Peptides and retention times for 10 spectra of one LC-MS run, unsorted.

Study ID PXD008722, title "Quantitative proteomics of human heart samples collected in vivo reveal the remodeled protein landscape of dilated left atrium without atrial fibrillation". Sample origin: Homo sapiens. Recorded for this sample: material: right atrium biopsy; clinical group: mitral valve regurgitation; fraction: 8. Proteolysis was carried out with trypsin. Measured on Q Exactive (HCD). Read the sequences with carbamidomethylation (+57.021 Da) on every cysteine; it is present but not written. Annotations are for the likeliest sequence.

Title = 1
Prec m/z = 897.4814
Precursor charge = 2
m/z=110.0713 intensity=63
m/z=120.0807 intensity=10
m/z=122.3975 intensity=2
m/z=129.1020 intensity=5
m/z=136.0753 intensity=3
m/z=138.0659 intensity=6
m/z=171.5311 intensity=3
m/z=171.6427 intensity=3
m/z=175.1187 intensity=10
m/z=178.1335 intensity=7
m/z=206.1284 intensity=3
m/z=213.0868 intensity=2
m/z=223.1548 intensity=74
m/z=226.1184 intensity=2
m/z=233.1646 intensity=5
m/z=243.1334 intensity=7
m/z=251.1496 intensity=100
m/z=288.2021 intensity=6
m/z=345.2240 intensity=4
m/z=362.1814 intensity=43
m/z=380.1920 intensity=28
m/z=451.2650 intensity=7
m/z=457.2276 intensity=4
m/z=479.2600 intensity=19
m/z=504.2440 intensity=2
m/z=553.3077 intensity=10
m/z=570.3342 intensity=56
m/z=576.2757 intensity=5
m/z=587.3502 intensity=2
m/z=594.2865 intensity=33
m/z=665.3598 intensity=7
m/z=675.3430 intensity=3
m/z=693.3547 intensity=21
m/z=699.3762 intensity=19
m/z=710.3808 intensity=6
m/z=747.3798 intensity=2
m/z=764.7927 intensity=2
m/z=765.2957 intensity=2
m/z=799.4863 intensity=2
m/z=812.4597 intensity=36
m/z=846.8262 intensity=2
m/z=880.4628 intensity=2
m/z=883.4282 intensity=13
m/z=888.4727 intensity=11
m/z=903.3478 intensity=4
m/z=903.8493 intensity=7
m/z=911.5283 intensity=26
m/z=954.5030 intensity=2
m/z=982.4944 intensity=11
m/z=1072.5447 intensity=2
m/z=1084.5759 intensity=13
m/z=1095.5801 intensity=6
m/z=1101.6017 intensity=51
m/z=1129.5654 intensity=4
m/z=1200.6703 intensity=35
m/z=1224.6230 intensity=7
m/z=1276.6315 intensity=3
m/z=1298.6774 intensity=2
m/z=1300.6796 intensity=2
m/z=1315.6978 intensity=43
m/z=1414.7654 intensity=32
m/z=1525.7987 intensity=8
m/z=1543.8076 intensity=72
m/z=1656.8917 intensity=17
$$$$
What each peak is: 175.1187 is y(1), 288.2021 is y(2), 345.2240 is y(3), 570.3342 is y(5), 699.3762 is y(6), 812.4597 is y(7), 911.5283 is y(8), 1101.6017 is y(9), 1200.6703 is y(10), 1315.6978 is y(11), 1414.7654 is y(12), 1543.8076 is y(13), 1656.8917 is y(14), 251.1496 is b(2), 380.1920 is b(3), 479.2600 is b(4), 594.2865 is b(5), 693.3547 is b(6), 883.4282 is b(7), 982.4944 is b(8), 1095.5801 is b(9), 1224.6230 is b(10), 553.3077 is y(5)-NH3, 1084.5759 is y(9)-NH3, 1298.6774 is y(11)-NH3, 1525.7987 is y(13)-H2O, 362.1814 is b(3)-H2O, 576.2757 is b(5)-H2O, 675.3430 is b(6)-H2O, 223.1548 is a(2), 451.2650 is a(4), 665.3598 is a(6), 954.5030 is a(8), 888.4727 is parent-H2O++, 226.1184 is int(PQ), 243.1334 is int(LE), 457.2276 is int(LEVD), 504.2440 is int(VDVW(kyn)), 110.0713 is immonium H
Leading candidate: HLEVDVW(kyn)VIEPQGLR [90%]
RT: 53.0 min

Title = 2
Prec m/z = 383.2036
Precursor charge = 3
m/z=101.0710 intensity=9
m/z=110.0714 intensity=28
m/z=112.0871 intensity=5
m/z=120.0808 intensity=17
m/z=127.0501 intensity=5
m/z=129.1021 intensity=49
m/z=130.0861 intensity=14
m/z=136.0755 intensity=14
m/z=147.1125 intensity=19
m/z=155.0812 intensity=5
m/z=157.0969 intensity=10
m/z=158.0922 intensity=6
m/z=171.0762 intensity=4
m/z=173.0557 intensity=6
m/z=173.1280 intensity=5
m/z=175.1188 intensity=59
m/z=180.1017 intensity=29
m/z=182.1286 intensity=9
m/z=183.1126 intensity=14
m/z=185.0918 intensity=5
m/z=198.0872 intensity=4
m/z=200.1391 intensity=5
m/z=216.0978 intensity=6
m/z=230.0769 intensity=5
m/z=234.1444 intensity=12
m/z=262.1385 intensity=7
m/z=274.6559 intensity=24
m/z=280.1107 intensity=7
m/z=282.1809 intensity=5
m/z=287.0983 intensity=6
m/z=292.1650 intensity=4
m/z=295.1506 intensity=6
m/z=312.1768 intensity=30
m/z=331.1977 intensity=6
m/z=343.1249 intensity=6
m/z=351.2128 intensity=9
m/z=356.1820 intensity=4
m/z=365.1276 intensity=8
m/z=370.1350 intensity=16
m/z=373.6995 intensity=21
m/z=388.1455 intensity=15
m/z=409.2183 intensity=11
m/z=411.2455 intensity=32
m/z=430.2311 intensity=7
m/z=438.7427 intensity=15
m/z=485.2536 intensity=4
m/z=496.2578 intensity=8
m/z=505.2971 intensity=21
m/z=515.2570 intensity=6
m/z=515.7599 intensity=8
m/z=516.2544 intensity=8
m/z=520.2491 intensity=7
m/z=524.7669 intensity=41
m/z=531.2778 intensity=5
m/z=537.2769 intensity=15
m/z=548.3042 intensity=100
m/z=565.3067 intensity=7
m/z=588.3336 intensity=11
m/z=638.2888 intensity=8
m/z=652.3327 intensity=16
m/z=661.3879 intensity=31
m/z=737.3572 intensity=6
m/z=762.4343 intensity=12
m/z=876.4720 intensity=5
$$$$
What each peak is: 175.1188 is y(1), 312.1768 is y(2), 411.2455 is y(3), 548.3042 is y(4), 274.6559 is y(4)++, 661.3879 is y(5), 331.1977 is y(5)++, 762.4343 is y(6), 876.4720 is y(7), 438.7427 is y(7)++, 496.2578 is y(8)++, 524.7669 is y(9)++, 157.0969 is b(2), 737.3572 is b(7), 158.0922 is y(1)-NH3, 295.1506 is y(2)-NH3, 531.2778 is y(4)-NH3, 430.2311 is y(7)-NH3++, 515.7599 is y(9)-H2O++, 516.2544 is y(9)-NH3++, 129.1021 is a(2), 173.0557 is int(GN(deam)), 198.0872 is int(NT-H2O), 216.0978 is int(NT), 230.0769 is int(N(deam)N), 287.0983 is int(GN(deam)N), 388.1455 is int(GN(deam)NT), 110.0714 is immonium H, 112.0871 is immonium R-NH3
Leading candidate: VGN(deam)NTIHVHR [98%]
RT: 10.1 min

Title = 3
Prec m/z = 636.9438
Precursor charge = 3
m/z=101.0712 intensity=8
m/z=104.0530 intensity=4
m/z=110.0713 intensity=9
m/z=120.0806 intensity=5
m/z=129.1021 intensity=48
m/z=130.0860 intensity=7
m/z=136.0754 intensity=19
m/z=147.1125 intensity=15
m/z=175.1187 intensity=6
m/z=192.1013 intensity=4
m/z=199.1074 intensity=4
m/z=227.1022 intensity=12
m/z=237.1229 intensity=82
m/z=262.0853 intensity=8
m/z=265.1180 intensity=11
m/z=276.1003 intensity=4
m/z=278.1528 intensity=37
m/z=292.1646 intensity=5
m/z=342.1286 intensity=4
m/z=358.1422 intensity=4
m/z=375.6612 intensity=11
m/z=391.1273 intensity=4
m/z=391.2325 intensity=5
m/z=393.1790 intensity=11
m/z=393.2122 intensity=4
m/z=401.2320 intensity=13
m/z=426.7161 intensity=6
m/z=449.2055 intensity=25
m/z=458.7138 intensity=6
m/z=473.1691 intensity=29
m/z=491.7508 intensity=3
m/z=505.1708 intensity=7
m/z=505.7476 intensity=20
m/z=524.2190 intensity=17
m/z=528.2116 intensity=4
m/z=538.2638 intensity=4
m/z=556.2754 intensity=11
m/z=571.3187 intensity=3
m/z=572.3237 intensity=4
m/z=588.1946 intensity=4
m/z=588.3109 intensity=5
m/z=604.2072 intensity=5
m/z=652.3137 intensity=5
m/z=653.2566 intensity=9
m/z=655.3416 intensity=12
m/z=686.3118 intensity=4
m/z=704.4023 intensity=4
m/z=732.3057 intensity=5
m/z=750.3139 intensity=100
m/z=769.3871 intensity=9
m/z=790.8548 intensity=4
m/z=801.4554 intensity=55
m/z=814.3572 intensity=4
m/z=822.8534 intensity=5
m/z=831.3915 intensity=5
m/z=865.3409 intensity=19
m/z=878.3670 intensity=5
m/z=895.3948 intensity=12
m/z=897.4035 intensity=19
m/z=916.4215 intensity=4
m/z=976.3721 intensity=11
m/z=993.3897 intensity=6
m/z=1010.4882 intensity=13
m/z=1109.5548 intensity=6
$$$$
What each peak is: 147.1125 is y(1), 278.1528 is y(2), 393.1790 is y(3), 524.2190 is y(4), 653.2566 is y(5), 750.3139 is y(6), 375.6612 is y(6)++, 865.3409 is y(7), 993.3897 is y(8), 822.8534 is y(13)++, 265.1180 is b(2), 393.2122 is b(3), 556.2754 is b(4), 655.3416 is b(5), 769.3871 is b(6), 916.4215 is b(7), 458.7138 is b(7)++, 129.1021 is y(1)-H2O, 130.0860 is y(1)-NH3, 732.3057 is y(6)-H2O, 976.3721 is y(8)-NH3, 790.8548 is y(13)-CH4SO++, 538.2638 is b(4)-H2O, 237.1229 is a(2), 199.1074 is int(PE-CO), 227.1022 is int(PE), 262.0853 is int(NM(ox)), 276.1003 is int(M(ox)Q), 292.1646 is int(YK), 342.1286 is int(DPE), 358.1422 is int(PEM), 391.1273 is int(M(ox)QD), 391.2325 is int(KYV), 473.1691 is int(DPEM), 505.1708 is int(NM(ox)QD), 604.2072 is int(PEMDM), 101.0712 is immonium Q, 104.0530 is immonium M, 136.0754 is immonium Y
Leading candidate: TYKYVNM(ox)QDPEMDMK [99%]
RT: 25.9 min

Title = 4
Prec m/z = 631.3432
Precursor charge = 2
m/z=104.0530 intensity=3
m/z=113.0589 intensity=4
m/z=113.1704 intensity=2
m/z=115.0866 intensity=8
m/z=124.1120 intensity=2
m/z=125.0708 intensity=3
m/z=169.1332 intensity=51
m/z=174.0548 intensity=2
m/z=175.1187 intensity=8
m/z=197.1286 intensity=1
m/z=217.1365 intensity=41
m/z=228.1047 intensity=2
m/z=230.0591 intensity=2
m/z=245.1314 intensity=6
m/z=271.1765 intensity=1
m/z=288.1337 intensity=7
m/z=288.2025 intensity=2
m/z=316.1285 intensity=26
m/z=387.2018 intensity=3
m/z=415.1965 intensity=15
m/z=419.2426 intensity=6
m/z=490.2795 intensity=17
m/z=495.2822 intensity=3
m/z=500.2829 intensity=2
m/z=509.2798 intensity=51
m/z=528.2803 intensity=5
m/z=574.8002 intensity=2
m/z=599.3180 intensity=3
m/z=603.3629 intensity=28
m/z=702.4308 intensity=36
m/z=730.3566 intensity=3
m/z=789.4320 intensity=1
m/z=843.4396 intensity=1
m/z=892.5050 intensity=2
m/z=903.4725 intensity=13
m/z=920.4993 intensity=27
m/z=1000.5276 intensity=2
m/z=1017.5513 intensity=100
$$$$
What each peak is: 175.1187 is y(1), 288.2025 is y(2), 419.2426 is y(3), 490.2795 is y(4), 603.3629 is y(5), 702.4308 is y(6), 920.4993 is y(7), 1017.5513 is y(8), 509.2798 is y(8)++, 574.8002 is y(9)++, 245.1314 is b(2), 843.4396 is b(7), 271.1765 is y(2)-NH3, 903.4725 is y(7)-NH3, 1000.5276 is y(8)-NH3, 217.1365 is a(2), 288.1337 is int(PW(diox)-CO), 316.1285 is int(PW(diox)), 415.1965 is int(PW(diox)V), 528.2803 is int(PW(diox)VL), 599.3180 is int(PW(diox)VLA), 730.3566 is int(PW(diox)VLAM), 104.0530 is immonium M
Leading candidate: LMPW(diox)VLAMIR [90%]
RT: 56.0 min

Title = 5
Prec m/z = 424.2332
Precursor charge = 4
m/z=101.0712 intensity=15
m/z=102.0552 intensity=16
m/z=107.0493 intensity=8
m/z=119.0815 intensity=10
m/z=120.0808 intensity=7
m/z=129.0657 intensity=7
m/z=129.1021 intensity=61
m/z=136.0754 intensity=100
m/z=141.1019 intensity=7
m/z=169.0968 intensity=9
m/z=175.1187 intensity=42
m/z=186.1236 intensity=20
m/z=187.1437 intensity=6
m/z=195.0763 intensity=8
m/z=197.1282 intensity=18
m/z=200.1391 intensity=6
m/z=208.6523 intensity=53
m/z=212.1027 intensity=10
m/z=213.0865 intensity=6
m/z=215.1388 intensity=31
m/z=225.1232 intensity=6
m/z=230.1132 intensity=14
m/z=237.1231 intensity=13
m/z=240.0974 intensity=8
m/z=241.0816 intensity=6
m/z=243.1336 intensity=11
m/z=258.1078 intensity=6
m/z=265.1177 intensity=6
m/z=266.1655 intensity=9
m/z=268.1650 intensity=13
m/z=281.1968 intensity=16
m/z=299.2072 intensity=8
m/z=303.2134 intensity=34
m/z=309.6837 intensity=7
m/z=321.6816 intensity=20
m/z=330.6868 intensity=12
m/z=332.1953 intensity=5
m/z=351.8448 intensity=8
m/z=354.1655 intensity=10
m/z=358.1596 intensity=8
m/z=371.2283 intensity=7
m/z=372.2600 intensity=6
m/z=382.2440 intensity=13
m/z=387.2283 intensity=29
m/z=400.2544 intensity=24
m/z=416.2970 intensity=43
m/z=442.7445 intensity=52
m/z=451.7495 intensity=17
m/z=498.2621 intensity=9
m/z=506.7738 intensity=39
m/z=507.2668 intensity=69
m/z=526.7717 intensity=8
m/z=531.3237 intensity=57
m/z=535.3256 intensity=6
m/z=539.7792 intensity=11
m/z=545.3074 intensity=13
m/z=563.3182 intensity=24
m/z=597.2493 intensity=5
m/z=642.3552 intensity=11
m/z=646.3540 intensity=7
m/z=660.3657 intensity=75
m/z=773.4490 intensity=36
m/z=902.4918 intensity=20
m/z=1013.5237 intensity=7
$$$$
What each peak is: 175.1187 is y(1), 303.2134 is y(2), 416.2970 is y(3), 208.6523 is y(3)++, 531.3237 is y(4), 266.1655 is y(4)++, 660.3657 is y(5), 330.6868 is y(5)++, 773.4490 is y(6), 387.2283 is y(6)++, 902.4918 is y(7), 451.7495 is y(7)++, 186.1236 is b(2), 299.2072 is b(3), 400.2544 is b(4), 563.3182 is b(5), 507.2668 is b(13)+++, 200.1391 is y(3)-NH3++, 642.3552 is y(5)-H2O, 321.6816 is y(5)-H2O++, 442.7445 is y(7)-H2O++, 1013.5237 is y(8)-NH3, 506.7738 is y(8)-H2O++, 169.0968 is b(2)-NH3, 281.1968 is b(3)-H2O, 141.1019 is b(3)-H2O++, 382.2440 is b(4)-H2O, 545.3074 is b(5)-H2O, 646.3540 is b(6)-H2O, 372.2600 is a(4), 535.3256 is a(5), 187.1437 is int(LT-CO), 197.1282 is int(LT-H2O), 212.1027 is int(TQ-H2O), 215.1388 is int(LT), 230.1132 is int(TQ), 237.1231 is int(TY-CO), 243.1336 is int(Q(deam)L), 258.1078 is int(QQ(deam)), 265.1177 is int(TY), 358.1596 is int(LED), 101.0712 is immonium Q, 102.0552 is immonium E, 136.0754 is immonium Y
Leading candidate: GKLTYTQQ(deam)LEDLKR [99%]
RT: 31.0 min

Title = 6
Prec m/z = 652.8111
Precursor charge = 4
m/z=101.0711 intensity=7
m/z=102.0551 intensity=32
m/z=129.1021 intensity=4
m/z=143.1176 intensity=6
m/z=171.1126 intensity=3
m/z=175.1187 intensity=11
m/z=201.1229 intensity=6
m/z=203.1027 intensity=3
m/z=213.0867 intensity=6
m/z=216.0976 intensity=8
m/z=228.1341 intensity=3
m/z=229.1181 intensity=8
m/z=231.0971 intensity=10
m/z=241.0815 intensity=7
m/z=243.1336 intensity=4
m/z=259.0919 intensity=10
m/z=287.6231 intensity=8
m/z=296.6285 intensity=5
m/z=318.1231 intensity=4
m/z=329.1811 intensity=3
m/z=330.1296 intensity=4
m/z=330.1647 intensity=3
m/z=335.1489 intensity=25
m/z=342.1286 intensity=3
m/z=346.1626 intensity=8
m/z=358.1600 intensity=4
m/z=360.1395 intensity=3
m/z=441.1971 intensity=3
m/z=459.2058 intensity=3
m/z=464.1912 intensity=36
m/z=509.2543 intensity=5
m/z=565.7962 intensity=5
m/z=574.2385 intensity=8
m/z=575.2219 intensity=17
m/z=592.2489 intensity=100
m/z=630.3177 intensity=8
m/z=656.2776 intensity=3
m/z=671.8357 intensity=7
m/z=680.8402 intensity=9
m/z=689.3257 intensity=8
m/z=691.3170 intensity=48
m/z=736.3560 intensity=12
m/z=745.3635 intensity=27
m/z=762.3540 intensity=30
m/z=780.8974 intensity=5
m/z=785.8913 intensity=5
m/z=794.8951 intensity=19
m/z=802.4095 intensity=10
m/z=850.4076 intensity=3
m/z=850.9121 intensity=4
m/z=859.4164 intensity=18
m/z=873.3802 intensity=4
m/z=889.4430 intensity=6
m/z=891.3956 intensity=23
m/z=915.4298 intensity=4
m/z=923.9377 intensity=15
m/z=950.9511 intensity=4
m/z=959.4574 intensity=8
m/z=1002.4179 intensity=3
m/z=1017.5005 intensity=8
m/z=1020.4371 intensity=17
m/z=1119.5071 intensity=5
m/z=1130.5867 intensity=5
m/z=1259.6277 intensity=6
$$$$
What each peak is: 175.1187 is y(1), 335.1489 is y(2), 464.1912 is y(3), 592.2489 is y(4), 296.6285 is y(4)++, 691.3170 is y(5), 346.1626 is y(5)++, 762.3540 is y(6), 891.3956 is y(7), 1020.4371 is y(8), 1119.5071 is y(9), 129.1021 is b(2)++, 689.3257 is b(6), 802.4095 is b(7), 889.4430 is b(8), 1017.5005 is b(9), 509.2543 is b(9)++, 1130.5867 is b(10), 565.7962 is b(10)++, 1259.6277 is b(11), 630.3177 is b(11)++, 680.8402 is b(12)++, 745.3635 is b(13)++, 794.8951 is b(14)++, 859.4164 is b(15)++, 923.9377 is b(16)++, 959.4574 is b(17)++, 318.1231 is y(2)-NH3, 574.2385 is y(4)-H2O, 575.2219 is y(4)-NH3, 287.6231 is y(4)-H2O++, 873.3802 is y(7)-H2O, 671.8357 is b(12)-H2O++, 736.3560 is b(13)-H2O++, 785.8913 is b(14)-H2O++, 850.4076 is b(15)-H2O++, 850.9121 is b(15)-NH3++, 915.4298 is b(16)-NH3++, 950.9511 is b(17)-NH3++, 143.1176 is int(AV-CO), 171.1126 is int(AV), 201.1229 is int(LS), 203.1027 is int(Q(deam)T-CO), 213.0867 is int(Q(deam)T-H2O), 216.0976 is int(SQ), 228.1341 is int(VQ), 229.1181 is int(DL), 231.0971 is int(Q(deam)T), 241.0815 is int(EE-H2O), 243.1336 is int(LQ(deam)), 259.0919 is int(EE), 329.1811 is int(LSQ), 330.1296 is int(EEA), 330.1647 is int(TEV), 342.1286 is int(Q(deam)TE-H2O), 358.1600 is int(EVE), 360.1395 is int(Q(deam)TE), 459.2058 is int(Q(deam)TEV), 101.0711 is immonium Q, 102.0551 is immonium E
Leading candidate: KKMDADLSQLQ(deam)TEVEEAVQECR [99%]
RT: 53.8 min

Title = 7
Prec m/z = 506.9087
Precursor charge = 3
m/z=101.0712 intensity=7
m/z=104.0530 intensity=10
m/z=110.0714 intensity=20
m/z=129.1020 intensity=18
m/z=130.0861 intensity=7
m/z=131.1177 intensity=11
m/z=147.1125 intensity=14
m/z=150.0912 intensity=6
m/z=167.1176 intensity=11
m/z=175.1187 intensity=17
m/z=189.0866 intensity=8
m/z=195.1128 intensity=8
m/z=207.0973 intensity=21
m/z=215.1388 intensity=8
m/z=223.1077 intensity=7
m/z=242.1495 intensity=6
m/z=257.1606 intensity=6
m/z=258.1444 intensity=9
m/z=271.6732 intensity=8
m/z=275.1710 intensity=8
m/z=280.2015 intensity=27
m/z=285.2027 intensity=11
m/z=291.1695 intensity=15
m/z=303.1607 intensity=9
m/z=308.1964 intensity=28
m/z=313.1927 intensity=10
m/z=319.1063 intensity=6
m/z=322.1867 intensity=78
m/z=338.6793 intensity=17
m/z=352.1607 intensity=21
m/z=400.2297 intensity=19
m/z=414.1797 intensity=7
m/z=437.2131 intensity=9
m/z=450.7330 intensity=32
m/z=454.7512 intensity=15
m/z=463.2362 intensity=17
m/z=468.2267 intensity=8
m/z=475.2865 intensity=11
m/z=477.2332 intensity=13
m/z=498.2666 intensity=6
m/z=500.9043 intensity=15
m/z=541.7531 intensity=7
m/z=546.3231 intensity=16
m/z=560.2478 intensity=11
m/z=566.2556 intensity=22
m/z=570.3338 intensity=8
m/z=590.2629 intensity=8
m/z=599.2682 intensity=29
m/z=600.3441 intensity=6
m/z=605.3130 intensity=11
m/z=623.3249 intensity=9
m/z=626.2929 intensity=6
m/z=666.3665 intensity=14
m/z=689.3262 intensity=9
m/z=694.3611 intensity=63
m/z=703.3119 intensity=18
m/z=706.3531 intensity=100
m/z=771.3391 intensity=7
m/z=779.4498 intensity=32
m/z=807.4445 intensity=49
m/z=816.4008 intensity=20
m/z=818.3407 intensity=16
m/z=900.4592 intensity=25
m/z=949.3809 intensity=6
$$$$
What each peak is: 175.1187 is y(1), 322.1867 is y(2), 437.2131 is y(3), 566.2556 is y(4), 703.3119 is y(5), 352.1607 is y(5)++, 818.3407 is y(6), 949.3809 is y(7), 560.2478 is y(9)++, 285.2027 is b(2), 400.2297 is b(3), 570.3338 is b(5), 816.4008 is b(7), 477.2332 is b(8)++, 541.7531 is b(9)++, 599.2682 is b(10)++, 468.2267 is b(8)-H2O++, 590.2629 is b(10)-H2O++, 500.9043 is parent-H2O+++, 104.0530 is immonium M, 110.0714 is immonium H
Leading candidate: RKN(deam)GLMDHEDFR [99%]
RT: 16.8 min

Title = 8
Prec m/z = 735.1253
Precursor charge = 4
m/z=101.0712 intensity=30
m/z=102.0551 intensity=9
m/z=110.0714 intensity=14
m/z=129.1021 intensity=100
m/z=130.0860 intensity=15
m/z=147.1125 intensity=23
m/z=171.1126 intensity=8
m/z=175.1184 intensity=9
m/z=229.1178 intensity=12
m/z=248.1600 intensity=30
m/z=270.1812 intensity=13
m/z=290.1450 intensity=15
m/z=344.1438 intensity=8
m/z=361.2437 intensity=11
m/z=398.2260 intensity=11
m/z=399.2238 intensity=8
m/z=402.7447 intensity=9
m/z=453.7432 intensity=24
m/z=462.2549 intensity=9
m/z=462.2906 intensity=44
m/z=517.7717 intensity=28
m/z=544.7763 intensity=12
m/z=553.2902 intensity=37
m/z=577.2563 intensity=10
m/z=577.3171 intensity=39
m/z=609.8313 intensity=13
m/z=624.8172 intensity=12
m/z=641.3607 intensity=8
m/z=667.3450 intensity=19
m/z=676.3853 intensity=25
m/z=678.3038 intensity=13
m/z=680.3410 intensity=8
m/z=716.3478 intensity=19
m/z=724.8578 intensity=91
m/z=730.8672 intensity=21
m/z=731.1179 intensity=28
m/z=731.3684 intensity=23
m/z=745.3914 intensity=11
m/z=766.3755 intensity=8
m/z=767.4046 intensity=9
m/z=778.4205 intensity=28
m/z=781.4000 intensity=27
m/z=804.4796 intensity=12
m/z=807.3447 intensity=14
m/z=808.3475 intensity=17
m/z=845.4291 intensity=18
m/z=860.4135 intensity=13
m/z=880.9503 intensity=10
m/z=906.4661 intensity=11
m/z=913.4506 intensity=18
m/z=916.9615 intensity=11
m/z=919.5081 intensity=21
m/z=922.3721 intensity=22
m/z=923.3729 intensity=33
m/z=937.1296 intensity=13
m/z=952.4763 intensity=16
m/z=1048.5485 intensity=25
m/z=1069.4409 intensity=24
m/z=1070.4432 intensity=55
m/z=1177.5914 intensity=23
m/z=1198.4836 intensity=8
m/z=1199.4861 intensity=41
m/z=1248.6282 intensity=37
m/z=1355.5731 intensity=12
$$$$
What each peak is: 147.1125 is y(1), 248.1600 is y(2), 361.2437 is y(3), 462.2906 is y(4), 577.3171 is y(5), 676.3853 is y(6), 804.4796 is y(7), 402.7447 is y(7)++, 919.5081 is y(8), 1048.5485 is y(9), 1177.5914 is y(10), 1248.6282 is y(11), 624.8172 is y(11)++, 745.3914 is y(13)++, 860.4135 is y(15)++, 916.9615 is y(16)++, 952.4763 is y(17)++, 766.3755 is y(20)+++, 913.4506 is y(24)+++, 937.1296 is y(25)+++, 641.3607 is b(6), 778.4205 is b(7), 453.7432 is b(8)++, 517.7717 is b(9)++, 553.2902 is b(10)++, 609.8313 is b(11)++, 667.3450 is b(12)++, 724.8578 is b(13)++, 781.4000 is b(14)++, 845.4291 is b(15)++, 880.9503 is b(16)++, 129.1021 is y(1)-H2O, 130.0860 is y(1)-NH3, 544.7763 is b(10)-NH3++, 716.3478 is b(13)-NH3++, 730.8672 is parent-NH3++++, 229.1178 is int(LD), 344.1438 is int(LDD), 101.0712 is immonium Q, 102.0551 is immonium E, 110.0714 is immonium H, 731.1179 is parent-NH3++++ M+1, 731.3684 is parent-NH3++++ M+2
Leading candidate: KALQEAHQQALDDLQAEEDKVN(deam)TLTK [99%]
RT: 36.7 min

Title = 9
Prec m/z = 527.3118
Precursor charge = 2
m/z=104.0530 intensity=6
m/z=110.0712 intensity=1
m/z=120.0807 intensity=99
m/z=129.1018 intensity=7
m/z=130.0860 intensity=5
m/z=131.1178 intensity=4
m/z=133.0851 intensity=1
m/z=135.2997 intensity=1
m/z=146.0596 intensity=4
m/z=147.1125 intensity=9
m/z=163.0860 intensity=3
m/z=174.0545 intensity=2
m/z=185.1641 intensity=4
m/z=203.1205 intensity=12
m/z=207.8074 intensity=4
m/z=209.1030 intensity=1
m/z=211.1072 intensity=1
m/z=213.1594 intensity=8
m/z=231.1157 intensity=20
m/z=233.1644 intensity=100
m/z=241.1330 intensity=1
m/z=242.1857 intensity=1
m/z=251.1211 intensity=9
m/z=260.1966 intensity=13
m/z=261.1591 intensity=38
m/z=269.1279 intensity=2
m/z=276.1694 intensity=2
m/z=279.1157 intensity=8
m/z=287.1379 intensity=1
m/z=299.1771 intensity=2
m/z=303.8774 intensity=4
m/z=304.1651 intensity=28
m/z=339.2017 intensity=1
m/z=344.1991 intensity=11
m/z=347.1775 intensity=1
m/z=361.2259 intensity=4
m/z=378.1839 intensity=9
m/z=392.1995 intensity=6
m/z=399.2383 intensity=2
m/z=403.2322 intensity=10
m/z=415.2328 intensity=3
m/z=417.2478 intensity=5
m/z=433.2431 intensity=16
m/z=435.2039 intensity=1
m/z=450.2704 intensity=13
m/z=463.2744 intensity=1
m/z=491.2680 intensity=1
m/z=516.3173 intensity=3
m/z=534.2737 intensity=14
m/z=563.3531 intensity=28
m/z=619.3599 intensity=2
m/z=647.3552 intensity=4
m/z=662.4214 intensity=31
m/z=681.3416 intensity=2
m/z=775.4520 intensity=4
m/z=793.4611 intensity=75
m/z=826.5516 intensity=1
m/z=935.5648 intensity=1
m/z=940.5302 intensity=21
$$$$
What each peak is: 147.1125 is y(1), 260.1966 is y(2), 450.2704 is y(3), 563.3531 is y(4), 662.4214 is y(5), 793.4611 is y(6), 940.5302 is y(7), 261.1591 is b(2), 392.1995 is b(3), 491.2680 is b(4), 129.1018 is y(1)-H2O, 130.0860 is y(1)-NH3, 242.1857 is y(2)-H2O, 433.2431 is y(3)-NH3, 233.1644 is a(2), 463.2744 is a(4), 185.1641 is int(VL-CO), 203.1205 is int(MV-CO), 213.1594 is int(VL), 231.1157 is int(MV), 251.1211 is int(FM-CO), 276.1694 is int(LW(kyn)-CO), 279.1157 is int(FM), 304.1651 is int(LW(kyn)), 344.1991 is int(MVL), 378.1839 is int(FMV), 403.2322 is int(VLW(kyn)), 417.2478 is int(LW(kyn)L), 516.3173 is int(VLW(kyn)L), 534.2737 is int(MVLW(kyn)), 104.0530 is immonium M, 120.0807 is immonium F
Leading candidate: LFMVLW(kyn)LK [90%]
RT: 56.0 min

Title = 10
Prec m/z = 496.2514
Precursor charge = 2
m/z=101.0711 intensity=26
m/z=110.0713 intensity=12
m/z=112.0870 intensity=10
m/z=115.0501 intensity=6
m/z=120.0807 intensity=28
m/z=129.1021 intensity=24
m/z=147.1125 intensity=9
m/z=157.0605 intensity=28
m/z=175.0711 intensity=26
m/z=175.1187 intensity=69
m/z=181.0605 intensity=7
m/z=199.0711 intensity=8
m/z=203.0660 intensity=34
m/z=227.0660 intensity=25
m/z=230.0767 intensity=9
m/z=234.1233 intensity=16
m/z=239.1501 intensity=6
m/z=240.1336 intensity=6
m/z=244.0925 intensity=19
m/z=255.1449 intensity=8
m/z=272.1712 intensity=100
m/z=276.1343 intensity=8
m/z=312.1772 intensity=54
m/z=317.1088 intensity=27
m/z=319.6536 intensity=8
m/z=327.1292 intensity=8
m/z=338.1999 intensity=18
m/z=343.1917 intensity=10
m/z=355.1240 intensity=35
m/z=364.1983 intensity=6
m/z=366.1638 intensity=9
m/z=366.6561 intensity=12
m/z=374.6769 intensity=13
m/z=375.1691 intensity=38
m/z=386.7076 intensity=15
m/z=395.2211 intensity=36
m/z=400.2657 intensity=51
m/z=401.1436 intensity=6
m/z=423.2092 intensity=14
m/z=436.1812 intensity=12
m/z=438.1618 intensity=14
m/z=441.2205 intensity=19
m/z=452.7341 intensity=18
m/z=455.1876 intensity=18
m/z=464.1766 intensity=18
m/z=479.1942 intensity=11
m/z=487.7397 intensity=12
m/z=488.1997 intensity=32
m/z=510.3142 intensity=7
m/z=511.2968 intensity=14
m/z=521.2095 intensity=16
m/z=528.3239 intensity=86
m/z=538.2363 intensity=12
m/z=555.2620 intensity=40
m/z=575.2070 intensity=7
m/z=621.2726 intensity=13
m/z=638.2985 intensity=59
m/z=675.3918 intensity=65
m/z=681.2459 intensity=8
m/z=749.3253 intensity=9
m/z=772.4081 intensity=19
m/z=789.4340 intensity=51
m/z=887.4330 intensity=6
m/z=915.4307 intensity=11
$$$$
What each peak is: 175.1187 is y(1), 272.1712 is y(2), 400.2657 is y(3), 528.3239 is y(4), 675.3918 is y(5), 338.1999 is y(5)++, 789.4340 is y(6), 395.2211 is y(6)++, 452.7341 is y(7)++, 203.0660 is b(2), 317.1088 is b(3), 464.1766 is b(4), 255.1449 is y(2)-NH3, 510.3142 is y(4)-H2O, 511.2968 is y(4)-NH3, 772.4081 is y(6)-NH3, 386.7076 is y(6)-NH3++, 887.4330 is y(7)-NH3, 575.2070 is b(5)-NH3, 175.0711 is a(2), 436.1812 is a(4), 487.7397 is parent-NH3++, 230.0767 is int(N(deam)N), 276.1343 is int(FQ), 101.0711 is immonium Q, 112.0870 is immonium R-NH3, 120.0807 is immonium F
Leading candidate: SN(deam)NFQKPR [99%]
RT: 7.0 min